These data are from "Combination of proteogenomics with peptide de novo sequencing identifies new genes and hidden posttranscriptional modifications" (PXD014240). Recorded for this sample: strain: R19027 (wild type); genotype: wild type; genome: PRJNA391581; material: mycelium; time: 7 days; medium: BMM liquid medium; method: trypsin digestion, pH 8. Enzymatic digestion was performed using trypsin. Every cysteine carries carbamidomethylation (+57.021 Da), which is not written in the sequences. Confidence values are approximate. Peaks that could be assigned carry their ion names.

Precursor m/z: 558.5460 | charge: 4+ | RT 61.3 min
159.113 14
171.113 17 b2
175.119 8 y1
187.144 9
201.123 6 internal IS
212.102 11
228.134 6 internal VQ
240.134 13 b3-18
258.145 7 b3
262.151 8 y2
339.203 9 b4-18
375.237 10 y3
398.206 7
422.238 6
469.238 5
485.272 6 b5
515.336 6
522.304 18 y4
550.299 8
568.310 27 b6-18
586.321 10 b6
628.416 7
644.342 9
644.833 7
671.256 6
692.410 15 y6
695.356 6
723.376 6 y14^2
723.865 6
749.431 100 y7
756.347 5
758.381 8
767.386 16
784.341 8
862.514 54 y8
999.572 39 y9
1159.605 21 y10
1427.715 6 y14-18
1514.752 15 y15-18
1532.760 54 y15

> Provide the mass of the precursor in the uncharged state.
2230.155 Da [(m/z − 1.00728) × 4].

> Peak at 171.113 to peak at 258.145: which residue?
Taking the difference yields 87.032, in agreement with serine (S), residue mass 87.032.

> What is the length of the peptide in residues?
Peptide length = 22 residues.

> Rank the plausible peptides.
VASVQTISGTGACHLGGLFLSR (0.99)

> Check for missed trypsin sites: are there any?
Zero missed sites.